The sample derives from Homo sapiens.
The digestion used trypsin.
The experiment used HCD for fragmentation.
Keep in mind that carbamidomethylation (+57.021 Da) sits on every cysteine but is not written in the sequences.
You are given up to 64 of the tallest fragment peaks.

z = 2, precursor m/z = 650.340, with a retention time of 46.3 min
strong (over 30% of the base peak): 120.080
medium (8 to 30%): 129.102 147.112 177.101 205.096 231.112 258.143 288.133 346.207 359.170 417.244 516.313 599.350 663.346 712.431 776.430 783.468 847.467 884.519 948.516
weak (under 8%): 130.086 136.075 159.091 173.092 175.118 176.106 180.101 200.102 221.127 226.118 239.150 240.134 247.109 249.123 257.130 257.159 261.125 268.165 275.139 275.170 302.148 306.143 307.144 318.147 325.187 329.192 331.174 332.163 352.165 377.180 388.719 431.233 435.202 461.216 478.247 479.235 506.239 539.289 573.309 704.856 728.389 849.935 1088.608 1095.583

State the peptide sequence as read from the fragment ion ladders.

The precursor at m/z 650.340 with charge 2+ has a neutral mass of 1298.665 Da.

For the y series, read from the C-terminus and start from water plus a proton (19.018):
y1 147.112: +128.094 = K
y2 275.170: +128.058 = Q
y3 346.207: +71.037 = A
y4 417.244: +71.037 = A
y5 516.313: +99.069 = V
y6 663.346: +147.033 = M(+15.99)
y7 776.430: +113.084 = L/I
y8 847.467: +71.037 = A
y9 948.516: +101.049 = T
y10 1095.583: +147.067 = F
From the last y ion to the whole peptide (MH+): 204.09 = a gap that fits F + G (order open)

b series read N-terminus first; origin at a proton (1.007):
b2 205.096: +204.089 = a gap that fits F + G (order open)
b3 352.165: +147.069 = F

From these steps alone: <gap 204.089>FTALM[+15.9949]VAAQK. Each L may be isoleucine.

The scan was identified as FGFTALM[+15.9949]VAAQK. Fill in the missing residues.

The gap of 204.089 is FG, calculated 204.090.
Total: 1298.669 Da calculated, 1298.665 Da from the precursor.

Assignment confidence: 99%
Peak identities:
- F immonium, 120.080
- y1-H2O, 129.102
- y1-NH3, 130.086
- y1, 147.112
- int(TA), 173.092
- a2, 177.101
- int(AQ), 200.102
- b2, 205.096
- int(FT-CO), 221.127
- int(FT-H2O), 231.112
- int(M[+15.9949]V), 247.109
- int(FT), 249.123
- y2-H2O, 257.159
- y2-NH3, 258.143
- int(LM[+15.9949]), 261.125
- y2, 275.170
- int(GFT-H2O), 288.133
- int(GFT), 306.143
- int(M[+15.9949]VA), 318.147
- int(ALM[+15.9949]), 332.163
- y3, 346.207
- b3, 352.165
- int(GFTA), 377.180
- y7 2+, 388.719
- y4, 417.244
- int(ALM[+15.9949]V), 431.233
- b4-H2O, 435.202
- b5-H2O, 506.239
- y5, 516.313
- y10-H2O 2+, 539.289
- y6-CH4SO, 599.350
- y6, 663.346
- y7-CH4SO, 712.431
- y7, 776.430
- y8-CH4SO, 783.468
- y8, 847.467
- y9-CH4SO, 884.519
- y9, 948.516
- y11-CH4SO, 1088.608
- y10, 1095.583